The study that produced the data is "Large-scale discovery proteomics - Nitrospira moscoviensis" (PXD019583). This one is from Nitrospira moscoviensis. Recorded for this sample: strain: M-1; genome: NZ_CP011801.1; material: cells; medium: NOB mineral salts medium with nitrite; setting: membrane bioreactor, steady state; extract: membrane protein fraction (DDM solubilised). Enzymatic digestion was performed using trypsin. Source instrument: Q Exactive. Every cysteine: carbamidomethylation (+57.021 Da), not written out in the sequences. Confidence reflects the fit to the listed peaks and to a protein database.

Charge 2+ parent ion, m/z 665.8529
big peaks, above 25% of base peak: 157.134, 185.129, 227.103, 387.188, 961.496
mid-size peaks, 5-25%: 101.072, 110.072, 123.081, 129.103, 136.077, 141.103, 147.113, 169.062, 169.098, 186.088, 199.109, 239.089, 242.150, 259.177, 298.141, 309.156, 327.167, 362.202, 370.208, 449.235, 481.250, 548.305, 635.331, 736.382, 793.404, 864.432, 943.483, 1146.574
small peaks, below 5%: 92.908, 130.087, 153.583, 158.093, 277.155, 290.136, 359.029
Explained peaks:
y1+ +K 147.113
y4+ +SGA 362.202
y5+ +S 449.235
y6+ +V 548.305
y7+ +S 635.331
y8+ +T 736.382
y9+ +G 793.404
y10+ +A 864.432
y11+ +P 961.496
y11++ 481.250
y13+ +GQ 1146.574
b2+ +AI 185.129
b3+ +G 242.150
b4+ +Q 370.208
y1-H2O+ 129.103
y1-NH3+ 130.087
y11-H2O+ 943.483
a2+ 157.134
int(PA-CO) 141.103
int(GQ-CO) 158.093
int(PA) 169.098
int(GQ) 186.088
int(PAGT) 327.167
imm. Q 101.072
Top candidate: AIGQPAGTSVSSGAK (prob. 99%)
Mass error: +1.8 ppm
Matched intensity: 69%
Backbone bonds with an ion: 11 of 14
Protein: Putative Lipoprotein, TraT related (NITMOv2_4832, A0A0K2GJR9)
Protein positions: 175-189
Protein's organism: Nitrospira moscoviensis
Neutral mass: 1329.691 Da
Order taken from the database: A1-I2, S12-A14